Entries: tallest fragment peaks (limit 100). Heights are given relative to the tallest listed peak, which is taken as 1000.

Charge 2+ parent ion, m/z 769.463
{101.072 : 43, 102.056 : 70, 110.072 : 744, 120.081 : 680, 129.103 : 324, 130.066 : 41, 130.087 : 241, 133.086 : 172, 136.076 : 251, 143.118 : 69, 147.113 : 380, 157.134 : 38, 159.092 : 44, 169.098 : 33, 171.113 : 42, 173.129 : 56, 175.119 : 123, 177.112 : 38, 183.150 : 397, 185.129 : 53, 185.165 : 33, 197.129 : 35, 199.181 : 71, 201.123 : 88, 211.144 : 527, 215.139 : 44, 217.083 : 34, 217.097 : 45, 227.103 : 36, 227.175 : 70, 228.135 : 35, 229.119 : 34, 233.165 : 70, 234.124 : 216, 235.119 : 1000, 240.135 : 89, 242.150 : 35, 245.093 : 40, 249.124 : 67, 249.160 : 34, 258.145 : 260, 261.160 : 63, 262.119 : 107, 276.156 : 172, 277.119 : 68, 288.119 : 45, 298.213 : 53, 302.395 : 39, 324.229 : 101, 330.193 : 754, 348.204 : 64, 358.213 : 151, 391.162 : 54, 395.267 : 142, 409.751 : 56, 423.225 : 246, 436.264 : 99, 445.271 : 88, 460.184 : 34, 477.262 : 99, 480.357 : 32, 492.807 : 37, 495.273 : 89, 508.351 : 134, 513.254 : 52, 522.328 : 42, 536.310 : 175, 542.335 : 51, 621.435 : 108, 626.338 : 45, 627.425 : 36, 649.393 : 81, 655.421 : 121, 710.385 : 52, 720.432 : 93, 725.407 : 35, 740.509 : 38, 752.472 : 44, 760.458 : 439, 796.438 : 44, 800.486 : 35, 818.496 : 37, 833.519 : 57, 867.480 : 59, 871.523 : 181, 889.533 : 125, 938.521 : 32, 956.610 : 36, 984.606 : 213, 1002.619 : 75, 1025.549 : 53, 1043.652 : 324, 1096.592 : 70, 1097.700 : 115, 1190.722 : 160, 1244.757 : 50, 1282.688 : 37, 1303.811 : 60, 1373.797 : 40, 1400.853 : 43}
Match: HPLFPLLALIFEK
Estimated confidence: likely
Competing matches: HPLFPLLALLFEK, unlikely
These differ only by I and L, which have the same mass.
Matched peaks, assuming the first: b2+ at 235.119; b3-H2O+ at 330.193; immonium H at 110.072; immonium F at 120.081; PL internal at 211.144; parent-H2O++ at 760.458; PL-CO internal at 183.150; y1+ at 147.113; y9+ at 1043.652; y1-H2O+ at 129.103; y2-H2O+ at 258.145; y3+ at 423.225; y1-NH3+ at 130.087; b9-H2O+ at 984.606; b8-H2O+ at 871.523; y4+ at 536.310; y2+ at 276.156; y10+ at 1190.722; PLF internal at 358.213; PLLA internal at 395.267; PLLAL internal at 508.351; b8+ at 889.533; b10-H2O+ at 1097.700; PLLALI internal at 621.435; PLL internal at 324.229; b4-H2O+ at 477.262; b8-H2O++ at 436.264; y6+ at 720.432; b4+ at 495.273; b8++ at 445.271; y5+ at 649.393; b9+ at 1002.619; LL-CO internal at 199.181; immonium E at 102.056; LL internal at 227.175; LF-CO internal at 233.165; FE internal at 277.119; FE-CO internal at 249.124; b3+ at 348.204; LF internal at 261.160; y11+ at 1303.811; y7+ at 833.519; b7++ at 409.751; LA internal at 185.129; LLA internal at 298.213; b11-H2O+ at 1244.757; y12+ at 1400.853; y9++ at 522.328; b12-H2O+ at 1373.797; LA-CO internal at 157.134; b9-H2O++ at 492.807; b7+ at 818.496; b7-H2O+ at 800.486

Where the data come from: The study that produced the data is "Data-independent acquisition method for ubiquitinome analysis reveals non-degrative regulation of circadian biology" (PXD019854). Sample source (organism): Homo sapiens. Lysis in SDC buffer, reduction/alkylation, trypsin/LysC digestion; basic reversed-phase fractionation into 96 fractions concatenated into pools; K-ε-GG antibody diGly enrichment; nanoLC (50 cm C18) on Q Exactive HF-X, DDA Top12 HCD for library. The sample: strain: U2OS; material: cells; treatment: MG132 (proteasome inhibitor); dose: 10 µM; time: 4 h; medium: DMEM with 10% fetal bovine serum; extract: diGly (K-ε-GG) antibody enrichment; fraction: pool P1. For digestion, trypsin was used. The method of fragmentation was HCD.